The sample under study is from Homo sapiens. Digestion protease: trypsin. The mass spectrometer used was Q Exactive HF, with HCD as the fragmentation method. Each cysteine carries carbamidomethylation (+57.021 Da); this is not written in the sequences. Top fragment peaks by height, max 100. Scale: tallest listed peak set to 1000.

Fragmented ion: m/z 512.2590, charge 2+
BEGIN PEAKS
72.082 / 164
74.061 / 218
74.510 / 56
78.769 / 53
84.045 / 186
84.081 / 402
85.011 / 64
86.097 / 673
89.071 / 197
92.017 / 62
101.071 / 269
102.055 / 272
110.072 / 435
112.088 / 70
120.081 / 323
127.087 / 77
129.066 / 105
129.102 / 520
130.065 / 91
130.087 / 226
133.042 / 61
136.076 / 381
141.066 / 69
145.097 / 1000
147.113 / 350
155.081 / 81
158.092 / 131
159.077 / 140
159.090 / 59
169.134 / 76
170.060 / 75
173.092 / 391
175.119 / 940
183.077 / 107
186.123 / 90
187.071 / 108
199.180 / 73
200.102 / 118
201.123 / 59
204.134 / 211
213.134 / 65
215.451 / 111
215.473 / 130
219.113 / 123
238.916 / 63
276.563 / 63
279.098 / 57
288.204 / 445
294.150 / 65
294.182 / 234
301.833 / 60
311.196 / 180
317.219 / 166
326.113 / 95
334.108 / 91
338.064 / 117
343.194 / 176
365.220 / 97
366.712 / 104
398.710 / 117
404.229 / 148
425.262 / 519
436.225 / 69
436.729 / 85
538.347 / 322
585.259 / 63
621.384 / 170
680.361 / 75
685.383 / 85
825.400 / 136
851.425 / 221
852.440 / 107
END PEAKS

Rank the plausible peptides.
TAGNSEFLGK
Reliability: 99%

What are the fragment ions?
mz,ion
74.061,a1
84.045,imm E-H2O
84.081,imm K-NH3
86.097,imm L/I
102.055,imm E
120.081,imm F
129.102,y1-H2O
130.087,y1-NH3
145.097,a2
147.113,y1
155.081,b2-H2O
173.092,b2
186.123,y2-H2O
204.134,y2
317.219,y3
680.361,y6
851.425,y8

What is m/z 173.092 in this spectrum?
It is b2 at m/z 173.092: the first 2 residues (TA), charge 1+.

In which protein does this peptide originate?
Eukaryotic translation initiation factor 4 gamma 2 (EIF4G2, P78344), residues 32 to 41.

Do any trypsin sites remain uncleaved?
No, none.

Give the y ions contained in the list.
y1, y2, y3, y6 and y8.